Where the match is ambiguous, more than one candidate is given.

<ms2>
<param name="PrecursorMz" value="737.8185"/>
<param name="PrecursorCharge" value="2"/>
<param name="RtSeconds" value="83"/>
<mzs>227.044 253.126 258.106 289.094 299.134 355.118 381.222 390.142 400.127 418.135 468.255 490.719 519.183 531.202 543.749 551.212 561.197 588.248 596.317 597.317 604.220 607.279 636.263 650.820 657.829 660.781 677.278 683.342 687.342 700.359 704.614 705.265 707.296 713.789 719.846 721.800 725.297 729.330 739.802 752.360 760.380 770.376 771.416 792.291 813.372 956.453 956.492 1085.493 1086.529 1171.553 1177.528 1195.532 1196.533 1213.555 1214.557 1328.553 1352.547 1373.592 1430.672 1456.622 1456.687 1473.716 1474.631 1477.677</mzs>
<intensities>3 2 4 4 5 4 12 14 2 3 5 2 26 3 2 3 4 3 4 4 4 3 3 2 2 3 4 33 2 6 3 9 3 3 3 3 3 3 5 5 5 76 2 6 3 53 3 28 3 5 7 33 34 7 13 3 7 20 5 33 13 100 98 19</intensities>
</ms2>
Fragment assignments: 381.222 = y3, 468.255 = y4, 596.317 = y5, 683.342 = y6, 770.376 = y7, 956.453 = y8, 1085.493 = y9, 1213.555 = y10, 607.279 = y10++, 1373.592 = y11, 390.142 = b3, 519.183 = b4, 705.265 = b5, 792.291 = b6, 752.360 = y7-H2O, 1195.532 = y10-H2O, 1196.533 = y10-NH3, 1474.631 = parent, 258.106 = QE internal, 289.094 = C[Carbamidomethyl]Q internal, 400.127 = C[Carbamidomethyl]QE-H2O internal, 418.135 = C[Carbamidomethyl]QE internal
Possible sequences: {"TC[Carbamidomethyl]QEWSSQSPHK": "99%"}
PTMs: carbamidomethylation on C2; Chemical formula: C61H91N19O22S; Calculated monoisotopic mass: 1473.6307 Da; Error: -5.6 ppm; Backbone bonds with an ion: 9 of 11; Measured neutral mass: 1473.622 Da; Residues whose order the peaks leave open: P10-K12

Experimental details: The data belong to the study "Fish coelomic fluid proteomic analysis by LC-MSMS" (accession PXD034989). The peptides come from proteins digested with trypsin. Measurements were performed with timsTOF Pro as the instrument.